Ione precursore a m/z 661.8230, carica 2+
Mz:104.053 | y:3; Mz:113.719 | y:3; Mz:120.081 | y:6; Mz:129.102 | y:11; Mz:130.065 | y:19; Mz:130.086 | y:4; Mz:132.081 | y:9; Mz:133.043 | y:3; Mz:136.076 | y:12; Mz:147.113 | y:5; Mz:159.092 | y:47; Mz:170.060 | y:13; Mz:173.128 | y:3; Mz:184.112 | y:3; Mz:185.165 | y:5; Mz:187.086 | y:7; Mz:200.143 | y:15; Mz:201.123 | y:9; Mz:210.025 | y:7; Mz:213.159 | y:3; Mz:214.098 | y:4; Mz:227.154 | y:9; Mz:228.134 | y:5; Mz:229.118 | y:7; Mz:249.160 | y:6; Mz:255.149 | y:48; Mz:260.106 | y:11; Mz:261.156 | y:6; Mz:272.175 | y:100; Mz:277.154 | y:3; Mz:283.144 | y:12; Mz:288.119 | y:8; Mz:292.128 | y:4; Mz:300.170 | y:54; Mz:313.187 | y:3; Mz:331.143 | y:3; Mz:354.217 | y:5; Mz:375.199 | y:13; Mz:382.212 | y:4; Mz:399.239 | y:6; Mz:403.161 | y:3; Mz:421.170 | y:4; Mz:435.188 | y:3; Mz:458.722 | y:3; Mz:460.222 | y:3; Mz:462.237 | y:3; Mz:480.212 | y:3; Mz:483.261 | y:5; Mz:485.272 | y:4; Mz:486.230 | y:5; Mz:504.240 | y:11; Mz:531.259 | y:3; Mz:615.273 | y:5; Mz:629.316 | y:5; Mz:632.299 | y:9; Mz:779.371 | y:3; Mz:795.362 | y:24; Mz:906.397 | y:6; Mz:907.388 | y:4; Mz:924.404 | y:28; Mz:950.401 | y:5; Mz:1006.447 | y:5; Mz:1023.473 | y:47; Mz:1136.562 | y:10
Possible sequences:
1. WLVEYQENNK (prob. 0.99)
Mods: none
Matched intensity: 63%
Cleavages seen: 9 of 9
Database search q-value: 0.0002
Protein match: Adenylyl cyclase-associated protein (PLOB_00029836, A0ABN8NUV2)
Protein positions: 317-326
Taxon: Porites lobata
Order taken from the database: none
Ions assigned: y1-H2O = 129.102, y1-NH3 = 130.086, imm Y = 136.076, y1 = 147.113, imm W = 159.092, LV-CO internal = 185.165, VE-CO internal = 201.123, LV internal = 213.159, VE internal = 229.118, y2 = 261.156, a2 = 272.175, YQ internal = 292.128, b2 = 300.170, y3 = 375.199, b3 = 399.239, EYQ-H2O internal = 403.161, EYQ internal = 421.170, y4-H2O = 486.230, y4 = 504.240, y5-NH3 = 615.273, y5 = 632.299, y6 = 795.362, y7-H2O = 906.397, y7 = 924.404, y8-NH3 = 1006.447, y8 = 1023.473, y9 = 1136.562

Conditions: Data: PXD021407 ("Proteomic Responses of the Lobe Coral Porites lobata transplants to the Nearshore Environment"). The sample was taken from Porites lobata. The sample was digested using trypsin. MS2 spectra: HCD, acquired on Q Exactive.